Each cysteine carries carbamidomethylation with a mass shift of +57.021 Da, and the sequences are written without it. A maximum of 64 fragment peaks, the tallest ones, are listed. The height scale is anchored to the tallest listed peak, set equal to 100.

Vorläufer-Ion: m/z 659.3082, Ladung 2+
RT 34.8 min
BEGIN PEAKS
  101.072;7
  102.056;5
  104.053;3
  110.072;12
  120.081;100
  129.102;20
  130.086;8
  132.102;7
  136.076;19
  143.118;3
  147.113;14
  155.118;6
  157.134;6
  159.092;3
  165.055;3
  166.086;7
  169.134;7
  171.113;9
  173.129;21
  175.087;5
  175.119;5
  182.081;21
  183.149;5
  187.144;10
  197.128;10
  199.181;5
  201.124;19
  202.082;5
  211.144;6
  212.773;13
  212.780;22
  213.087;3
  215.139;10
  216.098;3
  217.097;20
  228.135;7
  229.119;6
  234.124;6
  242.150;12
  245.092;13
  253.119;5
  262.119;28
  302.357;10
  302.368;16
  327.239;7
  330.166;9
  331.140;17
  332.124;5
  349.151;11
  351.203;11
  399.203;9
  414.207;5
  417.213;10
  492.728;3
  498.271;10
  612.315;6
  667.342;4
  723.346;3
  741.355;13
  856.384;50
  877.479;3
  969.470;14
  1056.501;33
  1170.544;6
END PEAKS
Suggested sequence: FNSIDENFGFK (99%)
Molecular formula: C61H84N14O19
Calculated mass: 1316.6037 Da
Precursor mass error: -1.4 ppm
Matched intensity: 57%
Annotated peaks:
BEGIN PEAKS
  101.072;7 ?
  102.056;5 immonium E
  104.053;3 ?
  110.072;12 ?
  120.081;100 immonium F
  129.102;20 y1-H2O
  130.086;8 y1-NH3
  132.102;7 ?
  136.076;19 ?
  143.118;3 ?
  147.113;14 y1
  155.118;6 ?
  157.134;6 ?
  159.092;3 ?
  165.055;3 ?
  166.086;7 ?
  169.134;7 ?
  171.113;9 ?
  173.129;21 internal-SI-CO
  175.087;5 ?
  175.119;5 ?
  182.081;21 ?
  183.149;5 ?
  187.144;10 ?
  197.128;10 ?
  199.181;5 ?
  201.124;19 internal-SI
  202.082;5 internal-NS
  211.144;6 ?
  212.773;13 ?
  212.780;22 ?
  213.087;3 ?
  215.139;10 ?
  216.098;3 ?
  217.097;20 ?
  228.135;7 ?
  229.119;6 internal-ID
  234.124;6 a2
  242.150;12 ?
  245.092;13 b2-NH3
  253.119;5 ?
  262.119;28 b2
  302.357;10 ?
  302.368;16 ?
  327.239;7 ?
  330.166;9 ?
  331.140;17 b3-H2O
  332.124;5 b3-NH3
  349.151;11 b3
  351.203;11 y3
  399.203;9 ?
  414.207;5 ?
  417.213;10 ?
  492.728;3 ?
  498.271;10 y4
  612.315;6 y5
  667.342;4 ?
  723.346;3 y6-H2O
  741.355;13 y6
  856.384;50 y7
  877.479;3 ?
  969.470;14 y8
  1056.501;33 y9
  1170.544;6 y10
END PEAKS

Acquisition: The sample material stems from Legionella pneumophila. enzyme=trypsin. Data were collected with HCD fragmentation on Q Exactive.